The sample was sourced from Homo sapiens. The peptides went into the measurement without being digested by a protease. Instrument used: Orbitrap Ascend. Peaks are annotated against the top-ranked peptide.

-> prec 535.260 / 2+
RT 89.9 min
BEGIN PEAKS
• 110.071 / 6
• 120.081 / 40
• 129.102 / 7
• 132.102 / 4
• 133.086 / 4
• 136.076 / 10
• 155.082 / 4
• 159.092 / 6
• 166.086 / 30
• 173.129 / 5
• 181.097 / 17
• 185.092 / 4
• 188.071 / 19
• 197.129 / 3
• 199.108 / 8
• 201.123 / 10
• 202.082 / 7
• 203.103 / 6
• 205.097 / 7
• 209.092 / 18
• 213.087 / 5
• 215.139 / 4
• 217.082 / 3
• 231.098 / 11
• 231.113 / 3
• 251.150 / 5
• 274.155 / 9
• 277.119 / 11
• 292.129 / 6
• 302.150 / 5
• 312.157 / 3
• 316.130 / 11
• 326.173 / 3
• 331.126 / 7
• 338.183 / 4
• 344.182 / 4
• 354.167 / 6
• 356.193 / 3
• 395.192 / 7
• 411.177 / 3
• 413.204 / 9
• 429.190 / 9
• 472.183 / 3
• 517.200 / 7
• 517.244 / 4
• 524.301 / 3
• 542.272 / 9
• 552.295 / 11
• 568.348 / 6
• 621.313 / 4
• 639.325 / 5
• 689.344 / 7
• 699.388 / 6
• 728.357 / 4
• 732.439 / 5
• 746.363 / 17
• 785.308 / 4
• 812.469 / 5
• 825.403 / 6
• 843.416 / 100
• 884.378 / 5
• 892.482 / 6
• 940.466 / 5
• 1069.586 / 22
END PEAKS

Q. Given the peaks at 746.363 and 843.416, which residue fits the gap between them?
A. A gap of 97.053 fits proline (P), residue mass 97.053.

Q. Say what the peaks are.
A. y1 at 205.097; y2 at 292.129; y3 at 429.190; y4 at 542.272; y5 at 689.344; y6 at 746.363; y7 at 843.416; y8 at 940.466; y3-18 at 411.177; y6-18 at 728.357; y7-18 at 825.403; y7-18(2+) at 413.204; b2-18 at 209.092; a2 at 199.108; int. PG at 155.082; int. LH at 251.150; int. PGF at 302.150; int. LHS at 338.183; int. PGFLH at 552.295; int. PGFLHS at 639.325; immonium H at 110.071; immonium F at 120.081; immonium W at 159.092

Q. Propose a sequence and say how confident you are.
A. EPPGFLHSW
ID confidence: 99%

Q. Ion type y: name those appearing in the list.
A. y1, y2, y3, y4, y5, y6, y7 and y8.

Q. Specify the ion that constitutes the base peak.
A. The identity of the m/z 843.416 peak is y7: the last 7 residues (PGFLHSW), charge 1+.